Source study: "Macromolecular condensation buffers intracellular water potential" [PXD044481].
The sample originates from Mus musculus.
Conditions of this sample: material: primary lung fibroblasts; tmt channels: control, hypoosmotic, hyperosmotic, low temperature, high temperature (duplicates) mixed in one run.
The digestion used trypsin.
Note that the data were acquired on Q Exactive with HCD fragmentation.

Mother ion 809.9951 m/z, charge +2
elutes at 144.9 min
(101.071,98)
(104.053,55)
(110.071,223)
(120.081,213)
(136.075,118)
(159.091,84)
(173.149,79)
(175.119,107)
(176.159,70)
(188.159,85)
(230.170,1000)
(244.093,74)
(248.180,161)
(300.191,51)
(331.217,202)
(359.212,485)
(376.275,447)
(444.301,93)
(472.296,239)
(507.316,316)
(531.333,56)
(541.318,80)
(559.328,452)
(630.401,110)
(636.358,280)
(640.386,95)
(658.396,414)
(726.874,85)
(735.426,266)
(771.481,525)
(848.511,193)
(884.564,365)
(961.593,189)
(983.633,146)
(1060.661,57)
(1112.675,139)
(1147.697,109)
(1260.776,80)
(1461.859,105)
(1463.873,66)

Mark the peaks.
376.275 y1 +K(tmt), 507.316 y2 +M, 636.358 y3 +E, 735.426 y4 +V, 848.511 y5 +L, 961.593 y6 +L, 1060.661 y7 +V, 1147.697 y8 +S, 1260.776 y9 +L, 359.212 b1 +(tmt)-E, 472.296 b2 +L, 559.328 b3 +S, 658.396 b4 +V, 771.481 b5 +L, 884.564 b6 +L, 983.633 b7 +V, 1112.675 b8 +E, 541.318 b3-H2O, 640.386 b4-H2O, 331.217 a1, 444.301 a2, 531.333 a3, 630.401 a4, 300.191 int. LSV, 104.053 immonium M, 230.170 cleaved tag

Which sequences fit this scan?
(tmt)-ELSVLLVEMK(tmt) [0.99]

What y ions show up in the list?
y1, y2, y3, y4, y5, y6, y7, y8 and y9.

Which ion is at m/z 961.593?
Ion y6 is the peak at m/z 961.593: the last 6 residues (LLVEMK), charge 1+.